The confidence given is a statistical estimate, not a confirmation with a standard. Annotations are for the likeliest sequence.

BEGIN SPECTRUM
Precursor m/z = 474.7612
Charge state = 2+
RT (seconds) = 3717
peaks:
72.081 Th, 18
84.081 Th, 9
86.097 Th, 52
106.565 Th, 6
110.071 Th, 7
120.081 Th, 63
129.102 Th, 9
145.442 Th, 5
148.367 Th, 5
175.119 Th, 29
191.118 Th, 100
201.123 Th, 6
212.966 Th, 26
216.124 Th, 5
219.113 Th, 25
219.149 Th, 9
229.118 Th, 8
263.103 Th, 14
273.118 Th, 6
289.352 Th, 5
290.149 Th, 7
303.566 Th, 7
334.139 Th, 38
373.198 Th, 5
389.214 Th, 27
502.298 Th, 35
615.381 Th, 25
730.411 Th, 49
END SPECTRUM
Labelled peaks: immonium V at 72.081, immonium L/I at 86.097, immonium F at 120.081, y(1)+ at 175.119, a(2)+ at 191.118, internal-DL-CO at 201.123, b(2)+ at 219.113, internal-DL at 229.118, internal-FD at 263.103, y(2)-NH3+ at 273.118, y(2)+ at 290.149, b(3)+ at 334.139, y(3)+ at 389.214, y(4)+ at 502.298, y(5)+ at 615.381, y(6)+ at 730.411
Match: AFDLLVDR (confident)
Mods: none
Formula: C43H69N11O13
Monoisotopic mass: 947.5076 Da
Bonds covered: 6 of 7
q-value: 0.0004
From protein: NADH dehydrogenase [ubiquinone] 1 beta subcomplex subunit 10 (NDUFB10, Q02373)
Location: 36-43
Species: Bos taurus
Residues whose order the peaks leave open: A1-F2

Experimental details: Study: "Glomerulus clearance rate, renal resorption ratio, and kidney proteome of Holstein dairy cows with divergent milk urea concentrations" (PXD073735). The biological material was derived from Bos taurus. Sample details: strain: German Holstein; material: kidney cortex and medulla; medium: total mixed ration, 15% crude protein. Enzymatic digestion was performed using trypsin. Spectra were acquired on Q Exactive HF.